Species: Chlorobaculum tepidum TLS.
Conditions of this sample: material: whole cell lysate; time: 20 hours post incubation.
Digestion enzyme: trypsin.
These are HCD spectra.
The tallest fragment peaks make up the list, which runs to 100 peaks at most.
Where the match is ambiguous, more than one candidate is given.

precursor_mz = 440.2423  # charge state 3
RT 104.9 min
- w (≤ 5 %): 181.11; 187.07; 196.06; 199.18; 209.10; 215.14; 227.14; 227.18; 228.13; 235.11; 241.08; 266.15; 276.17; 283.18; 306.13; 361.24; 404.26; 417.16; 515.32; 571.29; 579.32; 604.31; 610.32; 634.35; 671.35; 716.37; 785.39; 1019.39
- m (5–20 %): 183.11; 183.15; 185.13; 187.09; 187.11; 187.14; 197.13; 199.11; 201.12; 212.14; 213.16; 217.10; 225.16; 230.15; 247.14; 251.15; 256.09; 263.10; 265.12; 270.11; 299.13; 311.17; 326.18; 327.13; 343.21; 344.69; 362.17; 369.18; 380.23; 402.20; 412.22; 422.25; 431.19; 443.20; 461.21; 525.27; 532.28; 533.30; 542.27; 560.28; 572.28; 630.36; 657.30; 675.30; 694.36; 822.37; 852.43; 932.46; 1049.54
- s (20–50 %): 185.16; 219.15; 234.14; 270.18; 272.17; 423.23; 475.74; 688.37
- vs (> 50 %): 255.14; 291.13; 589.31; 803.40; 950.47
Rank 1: VGLVFDVGGRGDK
Reliability: 0.99
Molecular formula: C58H95N17O18
Calculated mass: 1317.7041 Da
Precursor mass error: +0.7 ppm
Share of listed intensity explained: 32%
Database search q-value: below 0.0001
Protein's organism: Chlorobaculum tepidum
Observed mass: 1317.705 Da
Stretches of unproven order: G2-L3, G9-K13
Peak assignments:
ion	m/z
b_3	270.18
y_7^2	344.69
VFD internal	362.17
y_8^2	402.20
y_9^2	475.74
y_10^2	525.27
y_5	532.28
y_6-H2O	571.29
y_6-NH3	572.28
y_6	589.31
y_12^2	610.32
y_7-NH3	671.35
y_7	688.37
y_8-H2O	785.39
y_8	803.40
y_9-H2O	932.46
y_9	950.47
y_10	1049.54